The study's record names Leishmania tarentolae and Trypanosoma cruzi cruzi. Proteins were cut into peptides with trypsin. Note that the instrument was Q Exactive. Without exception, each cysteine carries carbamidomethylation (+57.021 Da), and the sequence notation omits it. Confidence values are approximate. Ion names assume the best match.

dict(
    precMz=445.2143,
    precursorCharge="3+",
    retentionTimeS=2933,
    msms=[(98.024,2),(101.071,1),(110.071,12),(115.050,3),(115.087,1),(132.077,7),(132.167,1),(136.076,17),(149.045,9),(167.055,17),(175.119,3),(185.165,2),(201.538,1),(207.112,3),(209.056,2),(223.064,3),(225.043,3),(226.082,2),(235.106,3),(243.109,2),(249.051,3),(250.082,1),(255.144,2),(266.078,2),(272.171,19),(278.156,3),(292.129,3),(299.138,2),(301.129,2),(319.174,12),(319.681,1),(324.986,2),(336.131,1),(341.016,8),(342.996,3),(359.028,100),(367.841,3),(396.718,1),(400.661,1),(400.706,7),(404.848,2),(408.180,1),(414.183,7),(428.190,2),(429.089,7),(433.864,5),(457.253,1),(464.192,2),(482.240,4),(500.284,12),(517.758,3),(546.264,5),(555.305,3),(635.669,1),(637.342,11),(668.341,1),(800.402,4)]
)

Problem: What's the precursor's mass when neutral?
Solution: Taking the proton mass 1.00728 off the m/z and then multiplying by 3 gives 1332.621 Da.

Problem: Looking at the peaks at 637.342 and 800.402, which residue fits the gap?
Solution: Here the gap is 163.060, a match for tyrosine (Y) with its residue mass of 163.063.

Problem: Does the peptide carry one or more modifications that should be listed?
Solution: No modification to report.

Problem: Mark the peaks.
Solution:
101.071  imm Q
110.071  imm H
136.076  imm Y
175.119  y1
226.082  b2-NH3
243.109  b2
255.144  y2-NH3
272.171  y2
292.129  GAY internal
319.174  y5^2
400.706  y6^2
464.192  YYH internal
482.240  y7^2
500.284  y4
517.758  y8^2
546.264  y9^2
637.342  y5
800.402  y6

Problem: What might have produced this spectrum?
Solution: NQGAYYHVEPR
How sure: firm

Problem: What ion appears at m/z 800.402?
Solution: The ion observed at m/z 800.402 is y6. It represents the last 6 residues (YHVEPR), charge 1+.